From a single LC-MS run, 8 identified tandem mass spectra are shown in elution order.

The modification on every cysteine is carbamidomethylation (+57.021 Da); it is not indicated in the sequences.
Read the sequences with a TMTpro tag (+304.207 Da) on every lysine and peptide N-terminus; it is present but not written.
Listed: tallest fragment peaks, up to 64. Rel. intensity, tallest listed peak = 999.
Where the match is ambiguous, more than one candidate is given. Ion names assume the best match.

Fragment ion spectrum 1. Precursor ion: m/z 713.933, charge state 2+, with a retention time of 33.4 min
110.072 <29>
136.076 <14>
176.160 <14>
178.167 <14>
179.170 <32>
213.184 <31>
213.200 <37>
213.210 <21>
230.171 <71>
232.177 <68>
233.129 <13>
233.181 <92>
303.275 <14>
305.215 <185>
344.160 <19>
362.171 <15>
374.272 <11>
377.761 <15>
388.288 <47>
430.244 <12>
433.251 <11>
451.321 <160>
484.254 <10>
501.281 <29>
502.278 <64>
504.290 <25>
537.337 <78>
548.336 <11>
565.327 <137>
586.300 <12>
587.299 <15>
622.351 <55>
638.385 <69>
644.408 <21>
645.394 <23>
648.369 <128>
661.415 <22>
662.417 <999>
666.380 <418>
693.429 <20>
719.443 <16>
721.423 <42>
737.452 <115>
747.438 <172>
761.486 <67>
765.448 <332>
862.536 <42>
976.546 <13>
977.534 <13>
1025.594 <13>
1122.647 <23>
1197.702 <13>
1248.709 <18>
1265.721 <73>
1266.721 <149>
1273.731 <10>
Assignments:
451.321: y1
662.417: y3
761.486: y4
862.536: y5
1025.594: y6
565.327: b2
666.380: b3
765.448: b4
976.546: b6
548.336: y2-NH3
644.408: y3-H2O
645.394: y3-NH3
648.369: b3-H2O
747.438: b4-H2O
374.272: a1
537.337: a2
638.385: a3
737.452: a4
136.076: imm(Y)
305.215: tag ion
Rank 1: PYTVPNK [98%]

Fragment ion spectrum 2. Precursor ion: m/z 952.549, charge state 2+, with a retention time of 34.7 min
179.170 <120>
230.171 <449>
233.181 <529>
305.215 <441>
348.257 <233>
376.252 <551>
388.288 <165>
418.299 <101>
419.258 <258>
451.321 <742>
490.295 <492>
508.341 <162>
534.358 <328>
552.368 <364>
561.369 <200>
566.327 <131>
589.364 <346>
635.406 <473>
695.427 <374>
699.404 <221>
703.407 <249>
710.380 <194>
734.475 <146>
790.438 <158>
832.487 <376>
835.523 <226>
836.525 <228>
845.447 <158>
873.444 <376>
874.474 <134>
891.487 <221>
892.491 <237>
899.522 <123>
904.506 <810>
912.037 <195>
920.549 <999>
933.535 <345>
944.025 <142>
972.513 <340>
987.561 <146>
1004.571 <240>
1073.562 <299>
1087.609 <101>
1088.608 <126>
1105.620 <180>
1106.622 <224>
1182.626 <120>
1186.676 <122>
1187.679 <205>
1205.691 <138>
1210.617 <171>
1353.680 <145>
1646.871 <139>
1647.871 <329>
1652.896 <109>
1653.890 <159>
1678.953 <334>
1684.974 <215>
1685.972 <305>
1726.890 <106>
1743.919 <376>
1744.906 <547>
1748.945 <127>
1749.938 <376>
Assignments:
451.321: y1
699.404: y3
899.522: y5
376.252: b1
490.295: b2
589.364: b3
703.407: b4
790.438: b5
891.487: b6
1004.571: b7
1105.620: b8
534.358: y2-CH4SO
635.406: y3-CH4SO
734.475: y4-CH4SO
835.523: y5-CH4SO
1087.609: b8-H2O
1186.676: b9-H2O
348.257: a1
561.369: a3
305.215: tag ion
836.525: y5-CH4SO iso1
892.491: b6 iso1
1088.608: b8-H2O iso1
1106.622: b8 iso1
1187.679: b9-H2O iso1
Rank 1: ANVNSTITVTM[Oxidation]K as its M+1 isotope [95%]

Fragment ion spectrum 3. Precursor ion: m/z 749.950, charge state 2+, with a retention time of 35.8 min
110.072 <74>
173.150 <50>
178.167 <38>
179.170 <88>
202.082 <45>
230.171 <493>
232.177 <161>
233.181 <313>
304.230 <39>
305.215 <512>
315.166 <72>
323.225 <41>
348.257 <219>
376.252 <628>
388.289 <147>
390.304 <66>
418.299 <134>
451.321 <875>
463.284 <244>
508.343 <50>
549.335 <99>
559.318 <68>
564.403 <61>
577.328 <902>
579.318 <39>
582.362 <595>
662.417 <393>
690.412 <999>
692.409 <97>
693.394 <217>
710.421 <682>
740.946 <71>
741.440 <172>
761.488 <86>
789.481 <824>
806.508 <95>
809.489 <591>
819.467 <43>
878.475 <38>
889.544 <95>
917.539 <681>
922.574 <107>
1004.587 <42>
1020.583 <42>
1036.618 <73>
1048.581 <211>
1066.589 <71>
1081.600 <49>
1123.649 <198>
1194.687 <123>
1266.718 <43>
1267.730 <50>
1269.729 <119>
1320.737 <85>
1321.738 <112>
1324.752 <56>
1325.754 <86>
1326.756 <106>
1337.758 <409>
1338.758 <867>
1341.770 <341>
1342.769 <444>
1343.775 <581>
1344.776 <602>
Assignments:
451.321: y1
582.362: y2
710.421: y3
809.489: y4
922.574: y5
1036.618: y6
1123.649: y7
376.252: b1
463.284: b2
577.328: b3
690.412: b4
789.481: b5
917.539: b6
1048.581: b7
692.409: y3-H2O
693.394: y3-NH3
559.318: b3-H2O
348.257: a1
549.335: a3
662.417: a4
761.488: a5
889.544: a6
1020.583: a7
740.946: p-H2O(2+)
741.440: p-NH3(2+)
202.082: internal SN
315.166: internal SNI
305.215: tag ion
Rank 1: ASNIVQMK [99%]

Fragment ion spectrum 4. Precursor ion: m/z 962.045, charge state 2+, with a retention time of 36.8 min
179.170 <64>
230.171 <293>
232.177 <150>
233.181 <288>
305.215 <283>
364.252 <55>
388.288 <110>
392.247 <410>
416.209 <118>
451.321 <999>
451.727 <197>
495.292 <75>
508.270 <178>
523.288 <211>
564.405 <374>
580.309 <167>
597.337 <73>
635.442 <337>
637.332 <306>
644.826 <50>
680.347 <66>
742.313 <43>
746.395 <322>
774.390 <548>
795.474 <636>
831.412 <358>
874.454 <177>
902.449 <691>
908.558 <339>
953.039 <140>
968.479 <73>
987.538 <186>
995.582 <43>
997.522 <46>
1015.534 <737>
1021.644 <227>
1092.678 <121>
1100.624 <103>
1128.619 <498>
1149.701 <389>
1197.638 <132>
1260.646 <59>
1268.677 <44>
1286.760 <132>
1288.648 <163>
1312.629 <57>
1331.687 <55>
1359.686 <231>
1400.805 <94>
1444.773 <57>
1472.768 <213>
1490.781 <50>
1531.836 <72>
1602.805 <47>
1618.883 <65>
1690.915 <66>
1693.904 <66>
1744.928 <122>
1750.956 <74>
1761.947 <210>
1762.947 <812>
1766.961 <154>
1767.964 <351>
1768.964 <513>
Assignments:
451.321: y1
564.405: y2
635.442: y3
795.474: y4
908.558: y5
1021.644: y6
1092.678: y7
1149.701: y8
1286.760: y9
1400.805: y11
1531.836: y12
392.247: b1
523.288: b2
580.309: b3
637.332: b4
774.390: b5
831.412: b6
416.209: b6(2+)
902.449: b7
451.727: b7(2+)
1015.534: b8
508.270: b8(2+)
1128.619: b9
1288.648: b10
644.826: b10(2+)
1359.686: b11
680.347: b11(2+)
1472.768: b12
997.522: b8-H2O
364.252: a1
495.292: a2
746.395: a5
874.454: a7
987.538: a8
1100.624: a9
1260.646: a10
1331.687: a11
1444.773: a12
953.039: p-H2O(2+)
305.215: tag ion
Rank 1: SMGGHGALICALK [99%]

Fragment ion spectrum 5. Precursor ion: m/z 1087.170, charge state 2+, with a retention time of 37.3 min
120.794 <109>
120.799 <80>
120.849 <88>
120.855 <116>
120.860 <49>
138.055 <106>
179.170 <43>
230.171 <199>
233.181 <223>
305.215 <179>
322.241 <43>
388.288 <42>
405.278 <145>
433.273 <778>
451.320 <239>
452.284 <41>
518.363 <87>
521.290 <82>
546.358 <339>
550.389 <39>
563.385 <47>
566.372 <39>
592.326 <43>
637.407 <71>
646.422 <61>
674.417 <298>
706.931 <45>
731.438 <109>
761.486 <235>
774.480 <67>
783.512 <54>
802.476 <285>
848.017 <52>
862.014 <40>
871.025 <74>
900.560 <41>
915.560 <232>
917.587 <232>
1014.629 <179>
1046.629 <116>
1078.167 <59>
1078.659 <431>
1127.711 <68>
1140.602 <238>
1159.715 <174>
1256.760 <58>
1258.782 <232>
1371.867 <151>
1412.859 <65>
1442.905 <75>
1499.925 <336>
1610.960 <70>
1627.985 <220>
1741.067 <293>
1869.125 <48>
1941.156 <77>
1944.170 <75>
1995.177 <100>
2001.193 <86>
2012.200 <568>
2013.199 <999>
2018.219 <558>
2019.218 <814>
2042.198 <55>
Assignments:
451.320: y1
550.389: y2
761.486: y4
917.587: y5
1046.629: y6
1159.715: y7
1258.782: y8
1371.867: y9
1442.905: y10
1499.925: y11
1627.985: y12
1741.067: y13
433.273: b1
546.358: b2
674.417: b3
731.438: b4
802.476: b5
915.560: b6
1014.629: b7
1127.711: b8
1256.760: b9
1412.859: b10
706.931: b10(2+)
862.014: b13(2+)
900.560: y5-NH3
1610.960: y12-NH3
405.278: a1
518.363: a2
646.422: a3
774.480: a5
1078.167: p-H2O(2+)
1078.659: p-NH3(2+)
305.215: tag ion
Rank 1: QLQGAIVIERPNVK [99%]

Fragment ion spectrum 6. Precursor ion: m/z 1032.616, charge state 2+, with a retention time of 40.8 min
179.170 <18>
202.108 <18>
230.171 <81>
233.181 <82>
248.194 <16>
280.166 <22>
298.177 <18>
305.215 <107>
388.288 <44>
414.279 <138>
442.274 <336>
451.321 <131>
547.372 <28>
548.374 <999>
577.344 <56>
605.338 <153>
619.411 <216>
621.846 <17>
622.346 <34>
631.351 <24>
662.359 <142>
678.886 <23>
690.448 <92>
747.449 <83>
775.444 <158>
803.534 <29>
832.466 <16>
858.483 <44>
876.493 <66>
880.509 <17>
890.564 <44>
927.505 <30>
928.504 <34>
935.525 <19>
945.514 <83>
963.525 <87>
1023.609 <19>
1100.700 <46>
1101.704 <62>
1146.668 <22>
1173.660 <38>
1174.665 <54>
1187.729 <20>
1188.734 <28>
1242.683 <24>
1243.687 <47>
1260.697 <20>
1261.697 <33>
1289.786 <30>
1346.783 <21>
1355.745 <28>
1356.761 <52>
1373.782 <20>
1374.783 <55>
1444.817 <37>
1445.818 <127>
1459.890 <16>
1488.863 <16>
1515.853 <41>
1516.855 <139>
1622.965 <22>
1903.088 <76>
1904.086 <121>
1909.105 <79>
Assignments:
451.321: y1
548.374: y2
619.411: y3
690.448: y4
803.534: y5
890.564: y6
1100.700: y8
1187.729: y9
442.274: b1
605.338: b2
662.359: b3
775.444: b4
876.493: b5
963.525: b6
1173.660: b8
1260.697: b9
1373.782: b10
1444.817: b11
1515.853: b12
858.483: b5-H2O
945.514: b6-H2O
1242.683: b9-H2O
621.846: b9-H2O(2+)
414.279: a1
577.344: a2
747.449: a4
935.525: a6
1023.609: p-NH3(2+)
280.166: internal SPI-H2O
298.177: internal SPI
305.215: tag ion
622.346: b9-H2O(2+) iso1
1101.704: y8 iso1
1174.665: b8 iso1
1188.734: y9 iso1
1243.687: b9-H2O iso1
1261.697: b9 iso1
1374.783: b10 iso1
1445.818: b11 iso1
1516.855: b12 iso1
Rank 1: HYGITSPISLAAPK as its M+1 isotope [99%]

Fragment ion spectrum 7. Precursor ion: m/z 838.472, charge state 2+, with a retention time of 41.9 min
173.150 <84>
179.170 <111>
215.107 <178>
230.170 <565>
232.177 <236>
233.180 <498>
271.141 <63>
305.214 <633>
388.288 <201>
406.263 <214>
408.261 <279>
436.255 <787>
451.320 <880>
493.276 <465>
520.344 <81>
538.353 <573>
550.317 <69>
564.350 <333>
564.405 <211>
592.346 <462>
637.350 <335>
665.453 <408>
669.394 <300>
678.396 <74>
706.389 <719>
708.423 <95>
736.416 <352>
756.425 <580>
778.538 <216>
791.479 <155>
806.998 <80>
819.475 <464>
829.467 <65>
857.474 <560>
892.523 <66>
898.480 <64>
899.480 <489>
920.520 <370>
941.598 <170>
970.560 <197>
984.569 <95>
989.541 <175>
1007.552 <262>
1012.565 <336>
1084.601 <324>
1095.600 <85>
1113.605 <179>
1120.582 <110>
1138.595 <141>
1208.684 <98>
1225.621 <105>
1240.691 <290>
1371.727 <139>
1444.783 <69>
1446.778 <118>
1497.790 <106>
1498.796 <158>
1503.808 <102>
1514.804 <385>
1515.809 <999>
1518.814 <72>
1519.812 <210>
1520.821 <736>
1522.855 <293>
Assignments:
451.320: y1
538.353: y2
669.394: y3
756.425: y4
857.474: y5
970.560: y6
1084.601: y7
1240.691: y9
436.255: b1
493.276: b2
592.346: b3
706.389: b4
819.475: b5
920.520: b6
1007.552: b7
1138.595: b8
1225.621: b9
520.344: y2-H2O
989.541: b7-H2O
1120.582: b8-H2O
408.261: a1
564.350: a3
678.396: a4
791.479: a5
892.523: a6
829.467: p-H2O(2+)
271.141: internal GVN
305.214: tag ion
Rank 1: MGVNLTSMSK [99%]

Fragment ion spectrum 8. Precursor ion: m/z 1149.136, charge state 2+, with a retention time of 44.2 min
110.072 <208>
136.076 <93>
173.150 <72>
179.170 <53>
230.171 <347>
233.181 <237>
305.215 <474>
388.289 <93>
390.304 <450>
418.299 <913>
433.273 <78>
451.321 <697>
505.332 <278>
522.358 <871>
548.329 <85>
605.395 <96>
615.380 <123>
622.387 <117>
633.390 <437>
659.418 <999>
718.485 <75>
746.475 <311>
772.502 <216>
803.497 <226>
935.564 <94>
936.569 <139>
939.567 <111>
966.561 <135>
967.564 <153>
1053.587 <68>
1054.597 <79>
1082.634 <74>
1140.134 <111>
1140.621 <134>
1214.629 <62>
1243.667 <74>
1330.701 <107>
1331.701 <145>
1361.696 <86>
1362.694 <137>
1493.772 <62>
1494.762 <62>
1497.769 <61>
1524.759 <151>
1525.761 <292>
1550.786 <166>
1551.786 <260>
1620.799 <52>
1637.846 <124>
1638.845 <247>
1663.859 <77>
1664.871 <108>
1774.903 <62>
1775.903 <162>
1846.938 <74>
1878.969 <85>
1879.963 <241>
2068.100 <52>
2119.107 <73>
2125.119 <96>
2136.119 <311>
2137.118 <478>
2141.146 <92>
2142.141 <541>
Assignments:
451.321: y1
522.358: y2
659.418: y3
772.502: y4
935.564: y5
1082.634: y6
418.299: b1
505.332: b2
633.390: b3
746.475: b4
803.497: b5
966.561: b6
1053.587: b7
615.380: b3-H2O
390.304: a1
605.395: a3
718.485: a4
110.072: imm(H)
136.076: imm(Y)
305.215: tag ion
936.569: y5 iso1
967.564: b6 iso1
1054.597: b7 iso1
Rank 1: ISQLGYSCFYIHAK as its M+2 isotope [99%]

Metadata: Origin (species): Homo sapiens. Cells heated 3 min at 8 temperatures (41–63 °C), freeze-thaw lysis, soluble fraction digested with Lys-C/trypsin, TMTpro 16-plex labeled (two cell lines per set), HiRIEF fractionation (pI 3-10), nanoLC C18 on Q Exactive HF, DDA top5 HCD. Sample conditions: material: cells; health: childhood B cell precursor acute lymphoblastic leukemia; extract: soluble protein after heat treatment; fraction: 56. Peptides were produced with trypsin as the protease. MS2 spectra: HCD, acquired on Q Exactive HF.